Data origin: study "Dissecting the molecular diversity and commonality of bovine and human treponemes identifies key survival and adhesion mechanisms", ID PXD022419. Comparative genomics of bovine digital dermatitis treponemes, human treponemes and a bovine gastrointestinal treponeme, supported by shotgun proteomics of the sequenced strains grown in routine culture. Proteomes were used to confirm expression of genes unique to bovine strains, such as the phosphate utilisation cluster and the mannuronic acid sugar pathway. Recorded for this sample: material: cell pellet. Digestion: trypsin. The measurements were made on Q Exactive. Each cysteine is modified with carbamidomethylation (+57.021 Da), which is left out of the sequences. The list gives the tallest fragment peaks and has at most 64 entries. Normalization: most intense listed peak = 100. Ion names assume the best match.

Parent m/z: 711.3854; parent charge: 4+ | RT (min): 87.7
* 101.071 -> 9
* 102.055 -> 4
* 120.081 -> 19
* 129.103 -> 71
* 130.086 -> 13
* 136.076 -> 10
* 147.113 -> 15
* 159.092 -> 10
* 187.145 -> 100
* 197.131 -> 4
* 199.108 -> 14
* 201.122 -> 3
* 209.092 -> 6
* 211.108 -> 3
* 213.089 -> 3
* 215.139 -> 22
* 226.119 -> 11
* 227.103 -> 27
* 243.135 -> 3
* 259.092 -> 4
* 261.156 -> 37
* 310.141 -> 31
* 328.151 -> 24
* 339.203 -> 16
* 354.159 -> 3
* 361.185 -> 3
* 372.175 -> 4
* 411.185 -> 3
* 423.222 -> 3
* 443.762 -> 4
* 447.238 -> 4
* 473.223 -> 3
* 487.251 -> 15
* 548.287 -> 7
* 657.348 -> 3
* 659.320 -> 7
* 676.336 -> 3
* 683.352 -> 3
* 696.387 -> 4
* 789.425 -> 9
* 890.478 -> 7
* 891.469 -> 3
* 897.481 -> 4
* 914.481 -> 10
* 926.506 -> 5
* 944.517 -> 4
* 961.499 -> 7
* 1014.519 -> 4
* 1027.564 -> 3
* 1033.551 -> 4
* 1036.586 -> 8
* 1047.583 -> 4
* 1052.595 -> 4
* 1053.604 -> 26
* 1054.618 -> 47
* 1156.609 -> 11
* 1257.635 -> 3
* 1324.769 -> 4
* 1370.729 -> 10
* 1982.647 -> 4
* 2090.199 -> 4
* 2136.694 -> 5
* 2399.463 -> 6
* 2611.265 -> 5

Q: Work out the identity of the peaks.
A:
| m/z | ion |
|---|---|
| 147.113 | y1+ +K |
| 261.156 | y2+ +N |
| 447.238 | y3+ +W |
| 548.287 | y4+ +T |
| 676.336 | y5+ +Q |
| 789.425 | y6+ +L |
| 890.478 | y7+ +T |
| 961.499 | y8+ +A |
| 215.139 | b2+ +TI |
| 473.223 | b4+ +EE |
| 657.348 | b6+ +LA |
| 914.481 | b8+ +KE |
| 1027.564 | b9+ +I |
| 1156.609 | b10+ +E |
| 1370.729 | b12+ +IT |
| 129.103 | y1-H2O+ |
| 130.086 | y1-NH3+ |
| 659.320 | y5-NH3+ |
| 1014.519 | y9-H2O+ |
| 197.131 | b2-H2O+ |
| 897.481 | b16-NH3++ |
| 187.145 | a2+ |
| 199.108 | int. TP |
| 209.092 | int. PE-H2O |
| 227.103 | int. PE |
| 243.135 | int. IE |
| 259.092 | int. EE |
| 310.141 | int. TPE-H2O |
| 328.151 | int. TPE |
| 372.175 | int. IEE |
| 101.071 | Imm-Q |
| 102.055 | Imm-E |
| 159.092 | Imm-W |

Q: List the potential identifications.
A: TIEELAKEIEITPETLAATLQTWNK 99%

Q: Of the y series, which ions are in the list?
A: y1, y2, y3, y4, y5, y6, y7 and y8.

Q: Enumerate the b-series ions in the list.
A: b2, b4, b6, b8, b9, b10 and b12.